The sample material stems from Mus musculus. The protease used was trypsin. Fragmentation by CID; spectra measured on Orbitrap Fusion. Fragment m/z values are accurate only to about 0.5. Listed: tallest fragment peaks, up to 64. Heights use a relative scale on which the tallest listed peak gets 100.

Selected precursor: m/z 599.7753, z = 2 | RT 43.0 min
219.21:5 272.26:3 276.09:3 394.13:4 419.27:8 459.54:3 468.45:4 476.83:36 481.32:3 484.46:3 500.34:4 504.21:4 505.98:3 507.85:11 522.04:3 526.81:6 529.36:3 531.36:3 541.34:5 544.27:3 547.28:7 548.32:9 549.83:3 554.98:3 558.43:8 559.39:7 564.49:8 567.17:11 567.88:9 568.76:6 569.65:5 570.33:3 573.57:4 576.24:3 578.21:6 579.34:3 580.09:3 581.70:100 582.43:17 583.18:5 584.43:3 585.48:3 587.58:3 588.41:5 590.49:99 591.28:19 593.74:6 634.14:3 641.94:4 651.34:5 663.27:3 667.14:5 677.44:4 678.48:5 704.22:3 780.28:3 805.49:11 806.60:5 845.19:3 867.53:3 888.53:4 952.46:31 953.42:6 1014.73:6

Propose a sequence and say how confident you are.
FVM[+15.9949]QEEFSR[+10.0083]
Match confidence: 99%

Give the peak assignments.
y(2) +SR[+10.0083] at 272.26 | y(3) +F at 419.27 | y(4) +E at 548.32 | y(5) +E at 677.44 | y(6) +Q at 805.49 | y(7) +M[+15.9949] at 952.46 | y(7)^2 at 476.83 | b(5) at 651.34 | b(6) +E at 780.28 | y(4)-NH3 at 531.36 | b(4)-H2O at 504.21 | a(2) at 219.21 | p-H2O^2 at 590.49 | y(6) iso1 at 806.60 | y(7) iso1 at 953.42

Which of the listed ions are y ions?
y2, y3, y4, y5, y6 and y7.

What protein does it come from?
Protein disulfide-isomerase A3 (Pdia3, P27773), residues 336 to 344.

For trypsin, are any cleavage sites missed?
Missed cleavages: none.

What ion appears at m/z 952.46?
Identity of m/z 952.46: y(7) - the last 7 residues (MQEEFSR), charge 1+.